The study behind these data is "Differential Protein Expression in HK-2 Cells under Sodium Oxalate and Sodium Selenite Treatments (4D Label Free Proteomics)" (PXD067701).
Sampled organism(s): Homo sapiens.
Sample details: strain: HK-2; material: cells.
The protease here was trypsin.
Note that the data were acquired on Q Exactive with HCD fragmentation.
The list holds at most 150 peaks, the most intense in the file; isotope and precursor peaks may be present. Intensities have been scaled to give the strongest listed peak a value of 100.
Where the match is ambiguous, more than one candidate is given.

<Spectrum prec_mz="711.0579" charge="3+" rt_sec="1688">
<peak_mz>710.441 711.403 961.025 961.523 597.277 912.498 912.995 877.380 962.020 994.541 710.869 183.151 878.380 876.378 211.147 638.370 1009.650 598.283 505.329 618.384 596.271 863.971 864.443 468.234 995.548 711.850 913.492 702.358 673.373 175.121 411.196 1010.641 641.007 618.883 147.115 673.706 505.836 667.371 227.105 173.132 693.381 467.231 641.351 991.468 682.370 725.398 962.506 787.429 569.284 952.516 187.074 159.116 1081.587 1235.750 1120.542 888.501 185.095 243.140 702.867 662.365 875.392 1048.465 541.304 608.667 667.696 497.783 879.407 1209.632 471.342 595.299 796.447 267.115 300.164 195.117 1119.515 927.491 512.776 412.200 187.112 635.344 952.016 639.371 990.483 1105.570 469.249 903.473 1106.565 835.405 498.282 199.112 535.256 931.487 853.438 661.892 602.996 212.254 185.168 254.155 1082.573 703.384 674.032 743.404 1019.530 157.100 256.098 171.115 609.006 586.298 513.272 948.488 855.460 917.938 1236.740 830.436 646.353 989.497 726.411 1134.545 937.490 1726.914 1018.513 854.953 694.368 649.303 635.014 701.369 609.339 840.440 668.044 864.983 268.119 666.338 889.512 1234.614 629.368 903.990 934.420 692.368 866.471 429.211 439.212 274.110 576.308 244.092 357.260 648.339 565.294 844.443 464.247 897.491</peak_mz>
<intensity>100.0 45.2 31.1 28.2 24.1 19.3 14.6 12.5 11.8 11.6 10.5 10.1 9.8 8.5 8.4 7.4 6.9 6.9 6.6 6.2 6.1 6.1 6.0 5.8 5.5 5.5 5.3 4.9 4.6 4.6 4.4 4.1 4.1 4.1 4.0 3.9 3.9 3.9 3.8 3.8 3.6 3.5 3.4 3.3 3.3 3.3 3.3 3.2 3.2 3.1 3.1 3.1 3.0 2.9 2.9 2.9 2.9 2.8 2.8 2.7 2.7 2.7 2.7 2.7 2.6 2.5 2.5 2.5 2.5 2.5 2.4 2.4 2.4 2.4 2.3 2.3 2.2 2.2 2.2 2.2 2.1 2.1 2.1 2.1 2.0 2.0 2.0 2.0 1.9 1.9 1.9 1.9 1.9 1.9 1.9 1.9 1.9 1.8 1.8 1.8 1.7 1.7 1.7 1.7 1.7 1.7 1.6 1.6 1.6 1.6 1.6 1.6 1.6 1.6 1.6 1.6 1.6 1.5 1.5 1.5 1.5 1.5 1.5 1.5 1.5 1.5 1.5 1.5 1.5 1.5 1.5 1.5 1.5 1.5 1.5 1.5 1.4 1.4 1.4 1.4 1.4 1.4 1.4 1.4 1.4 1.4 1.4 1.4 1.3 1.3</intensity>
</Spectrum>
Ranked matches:
1) LPPPPGSPLGHSPTASPPPTAR | good
Modifications: none; Chemical formula: C96H151N27O28; Monoisotopic mass: 2130.1222 Da; Precursor error: +13.9 ppm; Share of listed intensity explained: 29%; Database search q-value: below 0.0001; Species: Homo sapiens
Annotation: 175.121 y1, 183.151 a2, 211.147 b2, 497.783 y10++, 498.282 y10++ 13C, 541.304 y5, 638.370 y6, 639.371 y6 13C, 641.007 y20+++, 646.353 b7, 725.398 y7, 743.404 b8, 796.447 y8, 844.443 b18++, 854.953 y18-H2O++, 855.460 y18-H2O++ 13C, 863.971 y18++, 897.491 y9, 903.473 y19-H2O++, 912.498 y19++, 912.995 y19++ 13C, 913.492 y19++ 13C2, 952.016 y20-H2O++, 952.516 y20-H2O++ 13C, 961.025 y20++, 961.523 y20++ 13C, 962.020 y20++ 13C2, 994.541 y10, 995.548 y10 13C, 1081.587 y11, 1726.914 y18